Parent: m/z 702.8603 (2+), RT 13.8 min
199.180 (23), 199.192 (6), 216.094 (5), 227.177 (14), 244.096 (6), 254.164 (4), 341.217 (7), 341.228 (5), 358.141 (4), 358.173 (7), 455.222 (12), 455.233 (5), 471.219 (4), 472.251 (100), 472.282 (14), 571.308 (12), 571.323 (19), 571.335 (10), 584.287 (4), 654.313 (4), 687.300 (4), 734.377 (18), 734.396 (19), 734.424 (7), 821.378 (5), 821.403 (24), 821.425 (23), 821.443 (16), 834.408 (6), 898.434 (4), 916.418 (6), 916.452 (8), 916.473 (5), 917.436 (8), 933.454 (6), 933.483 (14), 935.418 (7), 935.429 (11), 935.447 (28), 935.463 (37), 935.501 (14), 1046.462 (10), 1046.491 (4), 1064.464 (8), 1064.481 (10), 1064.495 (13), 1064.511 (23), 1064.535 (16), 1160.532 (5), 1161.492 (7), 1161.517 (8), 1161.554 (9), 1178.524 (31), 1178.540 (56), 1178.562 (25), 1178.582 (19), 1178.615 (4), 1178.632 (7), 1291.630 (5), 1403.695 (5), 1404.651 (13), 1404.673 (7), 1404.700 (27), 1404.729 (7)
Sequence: LLNENSYVPREA
ID confidence: confident
Modified residues: none | Chemical formula: C61H97N17O21 | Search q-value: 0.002 | Taxon: Homo sapiens | Observed mass: 1403.706 Da
Peak identities: 472.251 is y4; 571.323 is y5; 734.377 is y6; 821.425 is y7; 935.463 is y8; 1064.495 is y9; 1178.540 is y10; 1291.630 is y11; 227.177 is b2; 341.217 is b3; 584.287 is b5; 834.408 is b7; 933.454 is b8; 358.173 is y3-NH3; 455.222 is y4-NH3; 917.436 is y8-H2O; 1046.491 is y9-H2O; 1160.532 is y10-H2O; 1161.517 is y10-NH3; 654.313 is b6-NH3; 916.452 is b8-NH3; 199.180 is a2; 1404.700 is precursor; 216.094 is NE-CO internal; 244.096 is NE internal; 254.164 is PR internal; 358.141 is NEN internal; 471.219 is LNEN internal

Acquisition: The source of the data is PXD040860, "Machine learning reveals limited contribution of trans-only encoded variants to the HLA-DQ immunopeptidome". Source species: Homo sapiens. Experimental condition: run type: fraction series; strain: IHW09072; material: HLA-homozygous B lymphoblastoid cells; medium: RPMI with 15% fetal bovine serum and sodium pyruvate; extract: HLA-DQ-bound peptides (SPVL3 antibody affinity eluate); fraction: RP-HPLC fraction 19. Undigested sample; no protease applied. Mass spectrometer used: TripleTOF 5600.